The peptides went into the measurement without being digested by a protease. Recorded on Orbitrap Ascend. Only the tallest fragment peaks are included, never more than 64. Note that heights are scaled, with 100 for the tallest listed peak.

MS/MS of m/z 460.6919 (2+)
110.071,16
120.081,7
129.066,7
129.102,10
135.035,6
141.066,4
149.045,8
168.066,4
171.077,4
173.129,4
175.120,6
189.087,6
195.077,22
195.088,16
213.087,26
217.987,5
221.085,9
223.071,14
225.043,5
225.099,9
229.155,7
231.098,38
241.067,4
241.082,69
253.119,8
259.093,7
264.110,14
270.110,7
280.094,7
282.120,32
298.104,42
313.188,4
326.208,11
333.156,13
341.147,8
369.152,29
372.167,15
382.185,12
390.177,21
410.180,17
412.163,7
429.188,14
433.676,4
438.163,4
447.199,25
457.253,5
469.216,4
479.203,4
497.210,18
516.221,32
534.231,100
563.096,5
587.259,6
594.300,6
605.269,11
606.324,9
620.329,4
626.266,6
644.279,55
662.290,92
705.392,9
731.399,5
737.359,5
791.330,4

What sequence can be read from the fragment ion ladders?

The precursor ion (m/z 460.6919, charge 2+) has a neutral mass of 919.369 Da.

Stepping through the y ions from the C-terminus, beginning from water plus a proton (19.018):
y2 253.119: +234.101 = tentatively A + Y, or F + S, or H + P, order unknown
y3 390.177: +137.058 = H
y4 447.199: +57.022 = G
y5 534.231: +87.032 = S
y6 605.269: +71.038 = A
y7 662.290: +57.021 = G
y8 791.330: +129.040 = E
From the end of the y ladder to the whole peptide (MH+): 129.05 = E

So far the sequence reads EEGASGH{234.101}, with masses in place of the unread parts.

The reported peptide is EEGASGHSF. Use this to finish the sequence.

234.101 Da is SF, whose residues add up to 234.100.
Whole peptide: calculated 919.367 Da, measured 919.369.

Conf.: 0.99
Assigned peaks: {"534.231": "y5+", "662.290": "y7+", "241.082": "b2-H2O+", "644.279": "y7-H2O+", "298.104": "b3-H2O+", "231.098": "a2+", "282.120": "internal SGH", "516.221": "y5-H2O+", "369.152": "internal SGHS", "447.199": "y4+", "390.177": "y3+", "195.088": "internal GH", "110.071": "imm. H", "372.167": "y3-H2O+", "429.188": "y4-H2O+", "264.110": "internal SGH-H2O", "605.269": "y6+", "225.099": "internal HS", "253.119": "y2+", "120.081": "imm. F", "129.066": "internal GA", "259.093": "b2+", "587.259": "y6-H2O+", "791.330": "y8+"}